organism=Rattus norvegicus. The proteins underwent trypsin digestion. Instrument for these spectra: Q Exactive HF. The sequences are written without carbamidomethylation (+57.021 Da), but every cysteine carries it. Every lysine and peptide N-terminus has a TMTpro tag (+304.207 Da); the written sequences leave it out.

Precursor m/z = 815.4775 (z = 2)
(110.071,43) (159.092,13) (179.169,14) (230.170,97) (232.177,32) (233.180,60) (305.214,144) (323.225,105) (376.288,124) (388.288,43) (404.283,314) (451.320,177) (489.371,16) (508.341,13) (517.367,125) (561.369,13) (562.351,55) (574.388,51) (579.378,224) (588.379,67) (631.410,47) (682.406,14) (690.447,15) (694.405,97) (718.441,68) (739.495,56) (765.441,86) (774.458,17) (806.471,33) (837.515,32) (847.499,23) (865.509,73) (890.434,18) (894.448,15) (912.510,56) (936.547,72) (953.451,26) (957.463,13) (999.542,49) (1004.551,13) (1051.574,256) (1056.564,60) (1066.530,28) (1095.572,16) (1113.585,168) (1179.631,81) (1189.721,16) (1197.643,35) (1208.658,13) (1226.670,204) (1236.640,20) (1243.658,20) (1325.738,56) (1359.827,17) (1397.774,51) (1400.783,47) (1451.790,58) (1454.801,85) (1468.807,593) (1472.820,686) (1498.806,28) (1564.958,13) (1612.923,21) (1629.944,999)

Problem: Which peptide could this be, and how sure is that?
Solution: VLGGSFADQK
Estimated confidence: 0.99

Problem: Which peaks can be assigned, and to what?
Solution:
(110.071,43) [none] (159.092,13) [none] (179.169,14) [none] (230.170,97) [none] (232.177,32) [none] (233.180,60) [none] (305.214,144) [cleaved tag] (323.225,105) [none] (376.288,124) [a1] (388.288,43) [none] (404.283,314) [b1] (451.320,177) [y1] (489.371,16) [a2] (508.341,13) [none] (517.367,125) [b2] (561.369,13) [y2-H2O] (562.351,55) [y2-NH3] (574.388,51) [b3] (579.378,224) [y2] (588.379,67) [none] (631.410,47) [b4] (682.406,14) [none] (690.447,15) [a5] (694.405,97) [y3] (718.441,68) [b5] (739.495,56) [none] (765.441,86) [y4] (774.458,17) [none] (806.471,33) [prec-H2O 2+] (837.515,32) [a6] (847.499,23) [b6-H2O] (865.509,73) [b6] (890.434,18) [none] (894.448,15) [none] (912.510,56) [y5] (936.547,72) [b7] (953.451,26) [none] (957.463,13) [none] (999.542,49) [y6] (1004.551,13) [none] (1051.574,256) [b8] (1056.564,60) [y7] (1066.530,28) [none] (1095.572,16) [y8-H2O] (1113.585,168) [y8] (1179.631,81) [b9] (1189.721,16) [none] (1197.643,35) [none] (1208.658,13) [y9-H2O] (1226.670,204) [y9] (1236.640,20) [none] (1243.658,20) [none] (1325.738,56) [none] (1359.827,17) [none] (1397.774,51) [none] (1400.783,47) [none] (1451.790,58) [none] (1454.801,85) [none] (1468.807,593) [none] (1472.820,686) [none] (1498.806,28) [none] (1564.958,13) [none] (1612.923,21) [none] (1629.944,999) [prec]

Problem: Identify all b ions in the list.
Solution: b1, b2, b3, b4, b5, b6, b7, b8 and b9.

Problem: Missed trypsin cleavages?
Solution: It has none.

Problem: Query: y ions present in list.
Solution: y1, y2, y3, y4, y5, y6, y7, y8 and y9.